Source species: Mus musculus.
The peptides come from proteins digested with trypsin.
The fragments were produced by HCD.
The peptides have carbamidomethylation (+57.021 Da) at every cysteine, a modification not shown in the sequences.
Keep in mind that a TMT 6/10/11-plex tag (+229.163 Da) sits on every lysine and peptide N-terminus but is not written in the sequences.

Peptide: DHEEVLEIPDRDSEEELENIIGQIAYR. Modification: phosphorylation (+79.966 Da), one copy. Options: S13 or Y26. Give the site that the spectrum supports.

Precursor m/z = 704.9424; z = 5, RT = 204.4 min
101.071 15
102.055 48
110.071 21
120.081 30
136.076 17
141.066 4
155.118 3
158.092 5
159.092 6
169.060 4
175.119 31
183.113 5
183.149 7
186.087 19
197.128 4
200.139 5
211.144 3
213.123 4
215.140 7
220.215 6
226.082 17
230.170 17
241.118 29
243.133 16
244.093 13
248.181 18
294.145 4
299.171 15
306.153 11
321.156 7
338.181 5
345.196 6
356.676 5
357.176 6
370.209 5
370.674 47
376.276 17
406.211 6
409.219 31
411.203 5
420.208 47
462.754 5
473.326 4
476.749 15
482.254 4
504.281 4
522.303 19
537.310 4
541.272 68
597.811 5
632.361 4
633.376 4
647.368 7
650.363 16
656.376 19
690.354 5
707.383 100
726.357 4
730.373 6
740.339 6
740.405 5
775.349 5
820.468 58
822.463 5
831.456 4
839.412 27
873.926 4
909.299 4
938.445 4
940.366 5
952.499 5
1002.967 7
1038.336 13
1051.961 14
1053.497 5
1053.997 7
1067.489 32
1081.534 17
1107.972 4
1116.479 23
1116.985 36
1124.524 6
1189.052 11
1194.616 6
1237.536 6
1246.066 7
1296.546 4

Take y3+ at 409.219, y6+ at 707.383 and y7+ at 820.468: this evidence fits S13 and not Y26. Site = S13; peptide = DHEEVLEIPDRDS(ph)EEELENIIGQIAYR.

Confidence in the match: 0.99
Fragment ions:
imm. Q	101.07
imm. E	102.06
imm. H	110.07
imm. Y	136.08
y1-NH3+	158.09
y1+	175.12
int. IP-CO	183.15
int. GQ	186.09
int. IP	211.14
int. LE-CO	215.14
int. EN-H2O	226.08
tag ion	230.17
int. LE	243.13
int. EN	244.09
int. IGQ	299.17
b3++	306.15
y2-NH3+	321.16
y2+	338.18
b1+	345.20
int. LEN	357.18
int. GQIA	370.21
b4++	370.67
y3+	409.22
b5-H2O++	411.20
b5++	420.21
b6++	476.75
b2+	482.25
y4+	522.30
b7++	541.27
b8++	597.81
y5+	650.36
y6-NH3+	690.35
y6+	707.38
b4+	740.34
y7+	820.47
b5+	839.41
b13-H3PO4++	873.93
b14-H3PO4++	938.45
b6+	952.50
b15-H3PO4++	1002.97
b15++	1051.96
b16-H3PO4++	1067.49
b7+	1081.53
b16-NH3++	1107.97
b16++	1116.48
b16++ 13C	1116.99
b8+	1194.62
b18++	1237.54